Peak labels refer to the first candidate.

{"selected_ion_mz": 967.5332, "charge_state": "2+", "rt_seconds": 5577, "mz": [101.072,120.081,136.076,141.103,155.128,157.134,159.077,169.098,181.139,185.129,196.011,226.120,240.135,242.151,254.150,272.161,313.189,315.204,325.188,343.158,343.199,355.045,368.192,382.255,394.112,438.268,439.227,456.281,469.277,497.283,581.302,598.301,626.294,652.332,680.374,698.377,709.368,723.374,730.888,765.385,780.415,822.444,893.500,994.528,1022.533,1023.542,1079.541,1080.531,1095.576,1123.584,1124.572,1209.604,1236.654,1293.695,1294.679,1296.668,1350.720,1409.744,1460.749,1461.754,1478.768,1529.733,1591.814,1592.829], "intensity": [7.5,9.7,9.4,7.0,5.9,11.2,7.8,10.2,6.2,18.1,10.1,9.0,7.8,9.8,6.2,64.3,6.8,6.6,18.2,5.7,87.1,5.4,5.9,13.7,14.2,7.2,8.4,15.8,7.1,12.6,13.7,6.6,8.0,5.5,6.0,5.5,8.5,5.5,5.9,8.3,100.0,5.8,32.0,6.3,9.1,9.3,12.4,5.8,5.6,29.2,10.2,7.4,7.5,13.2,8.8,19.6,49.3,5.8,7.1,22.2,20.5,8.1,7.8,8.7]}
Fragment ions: 155.13 [y1 +K(+8.01)], 382.26 [y4 +GGL], 497.28 [y5 +D], 780.42 [y7 +PW], 893.50 [y8 +L], 1022.53 [y9 +E], 1123.58 [y10 +T], 1293.70 [y12 +GL], 1350.72 [y13 +G], 1478.77 [y14 +Q], 159.08 [b2 +SA], 272.16 [b3 +I], 343.20 [b4 +A], 456.28 [b5 +I], 698.38 [b8 +QGG], 1460.75 [y14-H2O], 1461.75 [y14-NH3], 730.89 [y14-H2O^2+], 254.15 [b3-H2O], 325.19 [b4-H2O], 438.27 [b5-H2O], 680.37 [b8-H2O], 1023.54 [b11-H2O], 1591.81 [b16-H2O], 315.20 [a4], 157.13 [internal AI-CO], 185.13 [internal AI], 242.15 [internal IQ], 313.19 [internal AIQ], 626.29 [internal PWDGGL], 101.07 [Imm-Q], 1592.83 [b16-H2O M+1]
Rank 1: SAIAIQGGLTELPWDGGLK(+8.01)
Chance of being right: 99%
Mods: a heavy SILAC label on K19 | Elemental formula: C81[13C]6H140N20[15N]2O27 | Calculated monoisotopic mass: 1933.0400 Da | Precursor mass error: +6.1 ppm | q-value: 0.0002 | Measured neutral mass: 1933.052 Da

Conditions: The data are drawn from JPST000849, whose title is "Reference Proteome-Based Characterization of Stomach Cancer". The biological material was derived from Homo sapiens. Sample details: strain: SNU-16; material: cells; health: stomach cancer; fraction: fraction 6. Proteolytic enzyme: trypsin. Note that the data were acquired on Q Exactive with HCD fragmentation.